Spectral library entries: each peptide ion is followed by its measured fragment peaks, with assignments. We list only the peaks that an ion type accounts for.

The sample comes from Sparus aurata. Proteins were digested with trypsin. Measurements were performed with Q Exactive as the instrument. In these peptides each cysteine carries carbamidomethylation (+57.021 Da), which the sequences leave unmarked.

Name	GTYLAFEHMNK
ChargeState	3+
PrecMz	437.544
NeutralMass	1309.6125
110.071;19 imm(H) / 120.081;35 imm(F) / 129.102;33 y1-H2O / 130.086;11 y1-NH3 / 131.081;22 y2 2+ / 136.075;100 imm(Y) /
141.065;5 b2-H2O / 147.113;9 y1 / 157.133;16 int. LA-CO / 159.076;7 b2 / 185.128;8 int. LA / 191.117;10 int. AF-CO /
219.112;5 int. AF / 261.155;6 y2 / 267.108;4 int. EH / 269.106;7 int. HM / 392.196;7 y3 / 398.147;6 int. EHM /
485.213;7 int. AFEH / 529.253;12 y4 / 640.290;5 y5-H2O / 658.294;6 y5 / 805.359;8 y6 / 876.400;8 y7
Confidence: firm

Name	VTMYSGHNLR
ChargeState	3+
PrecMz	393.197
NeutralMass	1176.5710
86.097;100 imm(L/I) / 87.056;6 imm(N) / 104.053;14 imm(M) / 110.071;16 imm(H) / 112.087;4 imm(R-NH3) / 136.076;28 imm(Y) /
173.128;15 a2 / 175.118;19 y1 / 183.113;8 b2-H2O / 201.123;4 b2 / 288.202;4 y2 / 342.183;4 y6 2+ /
402.245;8 y3 / 423.714;6 y7 2+ / 539.303;5 y4 / 596.324;11 y5 / 683.358;30 y6 / 846.416;15 y7
Confidence: firm